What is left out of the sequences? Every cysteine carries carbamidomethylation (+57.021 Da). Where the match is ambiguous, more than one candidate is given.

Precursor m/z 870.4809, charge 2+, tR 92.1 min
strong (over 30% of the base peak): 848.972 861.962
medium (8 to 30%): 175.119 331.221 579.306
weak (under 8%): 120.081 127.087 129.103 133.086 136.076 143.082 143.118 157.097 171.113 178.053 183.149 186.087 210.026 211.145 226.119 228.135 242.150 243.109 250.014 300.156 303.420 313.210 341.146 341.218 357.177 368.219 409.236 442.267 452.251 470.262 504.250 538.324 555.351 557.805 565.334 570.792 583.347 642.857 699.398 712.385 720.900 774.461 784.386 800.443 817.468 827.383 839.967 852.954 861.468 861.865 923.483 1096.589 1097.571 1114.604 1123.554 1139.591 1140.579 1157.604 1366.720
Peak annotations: 175.119 is y1+ | 331.221 is y2+ | 817.468 is y6+ | 1157.604 is y10+ | 579.306 is y10++ | 720.900 is y13++ | 171.113 is b2+ | 300.156 is b3+ | 470.262 is b5+ | 583.347 is b6+ | 923.483 is b10+ | 313.210 is y2-H2O+ | 800.443 is y6-NH3+ | 1139.591 is y10-H2O+ | 1140.579 is y10-NH3+ | 570.792 is y10-NH3++ | 712.385 is y13-NH3++ | 452.251 is b5-H2O+ | 565.334 is b6-H2O+ | 143.118 is a2+ | 442.267 is a5+ | 555.351 is a6+ | 861.468 is precursor-H2O++ | 861.962 is precursor-NH3++ | 183.149 is int. LP-CO | 211.145 is int. LP | 226.119 is int. PGA | 341.146 is int. PGAD
Likeliest peptide: GLELGLPGADSIK[+43.0058]DRR - tentative

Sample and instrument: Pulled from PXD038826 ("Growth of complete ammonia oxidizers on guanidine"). The analysed material came from Candidatus Nitrospira inopinata. Proteins were subjected to digestion with trypsin. The mass spectrometer used was Q Exactive HF, with HCD as the fragmentation method.